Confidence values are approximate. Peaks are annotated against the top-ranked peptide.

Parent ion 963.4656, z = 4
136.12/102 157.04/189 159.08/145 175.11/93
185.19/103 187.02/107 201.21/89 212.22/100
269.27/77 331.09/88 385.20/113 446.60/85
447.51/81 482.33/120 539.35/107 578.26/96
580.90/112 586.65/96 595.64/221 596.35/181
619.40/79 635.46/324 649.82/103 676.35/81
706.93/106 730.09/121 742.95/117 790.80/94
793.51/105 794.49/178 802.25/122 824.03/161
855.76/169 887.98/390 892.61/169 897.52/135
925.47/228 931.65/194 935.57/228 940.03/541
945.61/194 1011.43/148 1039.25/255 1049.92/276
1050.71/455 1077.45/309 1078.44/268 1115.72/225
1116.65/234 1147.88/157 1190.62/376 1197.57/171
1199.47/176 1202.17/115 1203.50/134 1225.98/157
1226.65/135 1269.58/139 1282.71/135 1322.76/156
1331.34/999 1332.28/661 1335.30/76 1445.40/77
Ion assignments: 175.11 y1, 1049.92 y20^2+, 1115.72 y21^2+, 1225.98 y23^2+, 1282.71 y24^2+, 855.76 y24^3+, 1331.34 y25^2+, 887.98 y25^3+, 793.51 b7, 482.33 b9^2+, 1077.45 b10, 539.35 b10^2+, 1190.62 b11, 730.09 b14^2+, 157.04 y1-18, 897.52 y9-18, 1269.58 b12-18, 892.61 b8 or b24^3+, 925.47 b17^2+ or y26^3+, 136.12 Y immonium, 1078.44 b10 iso1
Proposed sequence: RLSDSSFVANLPNGYMPDLQRPESSSSSPASPATER - probable, 90%
Mods: none
Precursor error: +2.7 ppm
Bond coverage: 10 of 35
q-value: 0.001
Protein: Synapsin-3 (Syn3, Q8JZP2)
Protein positions: 7-42
Species: Mus musculus
Observed mass: 3849.833 Da
Order taken from the database: R1-F7, V8-A9, P17-E35

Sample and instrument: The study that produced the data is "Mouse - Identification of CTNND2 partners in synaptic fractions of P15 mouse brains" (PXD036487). The sample analysed here came from Mus musculus. Recorded for this sample: strain: Swiss; material: brain synaptic membrane fraction; time: postnatal day 15. The peptides result from digestion with trypsin. Instrument = Orbitrap Fusion; fragmentation = HCD. Fragment masses are of low resolution, good to about 0.5 m/z.